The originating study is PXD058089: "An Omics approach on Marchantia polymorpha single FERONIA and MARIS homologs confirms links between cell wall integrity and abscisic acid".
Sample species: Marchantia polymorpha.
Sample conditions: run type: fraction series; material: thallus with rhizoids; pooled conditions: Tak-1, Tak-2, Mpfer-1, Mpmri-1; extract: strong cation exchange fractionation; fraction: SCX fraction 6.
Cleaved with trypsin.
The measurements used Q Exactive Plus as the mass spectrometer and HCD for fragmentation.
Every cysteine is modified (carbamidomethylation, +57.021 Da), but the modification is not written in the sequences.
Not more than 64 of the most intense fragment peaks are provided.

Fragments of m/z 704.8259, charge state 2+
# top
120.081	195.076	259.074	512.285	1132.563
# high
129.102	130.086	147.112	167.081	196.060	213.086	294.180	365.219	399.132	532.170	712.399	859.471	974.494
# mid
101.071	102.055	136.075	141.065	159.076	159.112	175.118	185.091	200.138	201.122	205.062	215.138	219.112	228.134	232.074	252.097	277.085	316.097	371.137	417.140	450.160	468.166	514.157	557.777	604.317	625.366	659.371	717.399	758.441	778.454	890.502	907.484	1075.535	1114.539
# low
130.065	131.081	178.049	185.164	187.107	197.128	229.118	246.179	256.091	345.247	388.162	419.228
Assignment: EM(+15.99)GTDFSIFAFK
P(correct): 99%
Also possible: none
PTMs: oxidation on M2
Chemical formula: C65H93N13O20S
Calculated monoisotopic mass: 1407.6381 Da
Intensity explained: 62%
Backbone bonds with an ion: 10 of 11
Protein's organism: Marchantia polymorpha
Order taken from the database: E1-M2
Labelled peaks:
b(2)-H2O 259.074
y(10) 1132.563
y(4) 512.285
F immonium 120.081
y(2) 294.180
y(6) 712.399
y(1) 147.112
y(7) 859.471
y(3) 365.219
y(8) 974.494
y(1)-H2O 129.102
b(5)-H2O 532.170
b(2)-CH4SO 213.086
y(1)-NH3 130.086
b(3)-H2O 316.097
b(4)-H2O 417.140
y(5) 625.366
b(2) 277.085
a(1) 102.055
y(9) 1075.535
int. M(+15.99)G 205.062
int. GT 159.076
int. SI 201.122
int. GT-H2O 141.065
y(10)-H2O++ 557.777
int. FA 219.112
int. GT-CO 131.081
int. SIFA 419.228